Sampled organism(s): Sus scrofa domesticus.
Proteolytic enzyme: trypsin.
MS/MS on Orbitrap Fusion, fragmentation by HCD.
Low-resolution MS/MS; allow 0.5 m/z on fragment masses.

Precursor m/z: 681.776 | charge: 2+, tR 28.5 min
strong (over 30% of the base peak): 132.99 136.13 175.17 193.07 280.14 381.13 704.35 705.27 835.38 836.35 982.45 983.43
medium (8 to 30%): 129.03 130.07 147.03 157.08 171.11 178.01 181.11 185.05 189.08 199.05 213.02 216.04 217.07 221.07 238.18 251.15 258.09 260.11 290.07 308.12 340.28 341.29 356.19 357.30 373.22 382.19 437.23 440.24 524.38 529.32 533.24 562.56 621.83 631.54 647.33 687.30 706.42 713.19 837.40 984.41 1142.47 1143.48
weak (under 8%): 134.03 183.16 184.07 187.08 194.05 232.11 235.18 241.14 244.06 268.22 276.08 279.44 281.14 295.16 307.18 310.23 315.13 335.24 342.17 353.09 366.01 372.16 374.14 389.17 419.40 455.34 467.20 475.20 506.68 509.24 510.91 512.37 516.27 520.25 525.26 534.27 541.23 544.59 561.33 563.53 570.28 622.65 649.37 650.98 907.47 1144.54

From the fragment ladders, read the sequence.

Precursor m/z 681.776, charge 2+, neutral mass 1361.537 Da.

y-ion ladder, read starting at the C-terminus, from H2O plus a proton (19.018):
y1 175.17: +156.15 = R
y2 276.08: +100.91 = T
y3 373.22: +97.14 = P
y4 533.24: +160.02 = C(+57.02)
y5 647.33: +114.09 = N
y6 704.35: +57.02 = G
y7 835.38: +131.03 = M
y8 982.45: +147.07 = F
y9 1142.47: +160.02 = C(+57.02)
Difference between MH+ and the last y ion: 220.07 = possibly G + Y (order not shown)

b series read N-terminus first; origin at a proton (1.007):
b2 221.07: +220.06 = possibly G + Y (order not shown)
b3 381.13: +160.06 = C(+57.02)

The steps fix [220.06]C(cam)FMGNC(cam)PTR, where a mass stands for residues that they leave open.

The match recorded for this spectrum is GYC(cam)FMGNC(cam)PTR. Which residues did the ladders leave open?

220.06: GY, 220.085 by calculation
Its calculated mass is 1361.531 Da, and the precursor gives 1361.537.

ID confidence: very strong
What each peak is: immonium Y (136.13) | y1-H2O (157.08) | y1 (175.17) | a2 (193.07) | b2 (221.07) | y2 (276.08) | a3 (353.09) | y3-NH3 (356.19) | y3 (373.22) | y3 isotope (374.14) | b3 (381.13) | b3 isotope (382.19) | y4-NH3 (516.27) | y4 (533.24) | y4 isotope (534.27) | y5 (647.33) | y6-NH3 (687.30) | y6 (704.35) | y6 isotope (705.27) | y7 (835.38) | y7 isotope (836.35) | y8 (982.45) | y8 isotope (983.43) | y9 (1142.47)